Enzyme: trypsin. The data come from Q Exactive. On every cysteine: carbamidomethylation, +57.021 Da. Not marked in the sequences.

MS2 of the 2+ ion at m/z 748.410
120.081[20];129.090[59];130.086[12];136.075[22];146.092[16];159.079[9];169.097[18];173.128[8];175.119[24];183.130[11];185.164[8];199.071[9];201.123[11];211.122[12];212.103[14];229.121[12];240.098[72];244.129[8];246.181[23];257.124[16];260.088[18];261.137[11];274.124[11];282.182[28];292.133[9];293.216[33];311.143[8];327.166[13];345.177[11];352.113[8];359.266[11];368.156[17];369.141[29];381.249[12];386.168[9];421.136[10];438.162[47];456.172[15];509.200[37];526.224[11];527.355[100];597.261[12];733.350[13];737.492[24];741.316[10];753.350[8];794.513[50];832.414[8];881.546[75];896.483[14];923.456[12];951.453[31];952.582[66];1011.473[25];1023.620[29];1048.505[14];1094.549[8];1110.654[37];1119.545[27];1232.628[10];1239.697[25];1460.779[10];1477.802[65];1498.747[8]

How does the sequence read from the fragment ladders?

With a charge of 2+, the precursor at m/z 748.410 amounts to 1494.805 Da as a neutral molecule.

We read the y series from the C-terminus, starting from water plus a proton (19.018):
y2 246.181: +227.163 = perhaps K + V (order unknown)
y3 359.266: +113.085 = L/I
y5 527.355: +168.089 = perhaps A + P (order unknown)
y7 737.492: +210.137 = perhaps L/I + P (order unknown)
y8 794.513: +57.021 = G
y9 881.546: +87.033 = S
y10 952.582: +71.036 = A
y11 1023.620: +71.038 = A
y12 1110.654: +87.034 = S
y13 1239.697: +129.043 = E
MH+ minus the last y ion: 256.12 = a gap consistent with Q + Q

Here is the b series, read from the N-terminus and starting from a proton (1.007):
b2 257.124: +256.117 = a gap consistent with Q + Q
b3 386.168: +129.044 = E

What the steps support is <gap 256.117>ESAASG<gap 210.137><gap 168.089>L<gap 227.163>; they leave the rest open. L stands for leucine or isoleucine, which have the same mass.

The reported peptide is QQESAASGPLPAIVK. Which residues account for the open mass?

256.117 = QQ (calculated 256.117)
210.137 = PL (calculated 210.137)
168.089 = PA (calculated 168.090)
227.163 = VK (calculated 227.163)
Peptide mass: 1494.804 Da (calculated).

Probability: 99%
What each peak is: 130.086 [y1-NH3]; 169.097 [internal-PA]; 240.098 [b2-NH3]; 246.181 [y2]; 257.124 [b2]; 282.182 [internal-LPA]; 359.266 [y3]; 368.156 [b3-H2O]; 369.141 [b3-NH3]; 381.249 [internal-PAIV]; 386.168 [b3]; 456.172 [b4-NH3]; 526.224 [b5-H2O]; 527.355 [y5]; 597.261 [b6-H2O]; 737.492 [y7]; 741.316 [b8-H2O]; 794.513 [y8]; 881.546 [y9]; 951.453 [b10-H2O]; 952.582 [y10]; 1023.620 [y11]; 1048.505 [b11-H2O]; 1110.654 [y12]; 1119.545 [b12-H2O]; 1232.628 [b13-H2O]; 1239.697 [y13]